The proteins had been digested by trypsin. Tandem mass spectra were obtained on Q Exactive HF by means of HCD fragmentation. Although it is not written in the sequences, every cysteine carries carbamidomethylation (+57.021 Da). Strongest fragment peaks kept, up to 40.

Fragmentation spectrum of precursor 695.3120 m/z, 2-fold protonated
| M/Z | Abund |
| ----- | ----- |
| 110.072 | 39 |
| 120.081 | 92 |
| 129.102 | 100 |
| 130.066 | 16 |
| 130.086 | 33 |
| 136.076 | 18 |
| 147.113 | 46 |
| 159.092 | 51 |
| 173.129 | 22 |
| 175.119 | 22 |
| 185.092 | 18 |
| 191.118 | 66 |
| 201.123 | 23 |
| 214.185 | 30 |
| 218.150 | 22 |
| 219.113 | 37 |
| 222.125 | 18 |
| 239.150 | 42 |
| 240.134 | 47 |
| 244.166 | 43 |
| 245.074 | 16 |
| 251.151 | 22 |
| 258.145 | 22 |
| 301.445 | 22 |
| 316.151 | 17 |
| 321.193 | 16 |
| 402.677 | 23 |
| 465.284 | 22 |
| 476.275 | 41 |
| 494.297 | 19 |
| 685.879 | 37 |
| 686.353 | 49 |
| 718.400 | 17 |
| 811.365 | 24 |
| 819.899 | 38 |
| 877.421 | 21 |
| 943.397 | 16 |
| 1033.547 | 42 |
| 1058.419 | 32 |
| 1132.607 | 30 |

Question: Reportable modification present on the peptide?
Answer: No, there is none to report.

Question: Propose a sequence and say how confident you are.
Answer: AFLDCCEYIAK (prob. 99%)

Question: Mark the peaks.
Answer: 147.113 [y1+], 218.150 [y2+], 494.297 [y4+], 943.397 [y7+], 1058.419 [y8+], 219.113 [b2+], 129.102 [y1-H2O+], 130.086 [y1-NH3+], 201.123 [y2-NH3+], 191.118 [a2+], 120.081 [Imm-F], 136.076 [Imm-Y]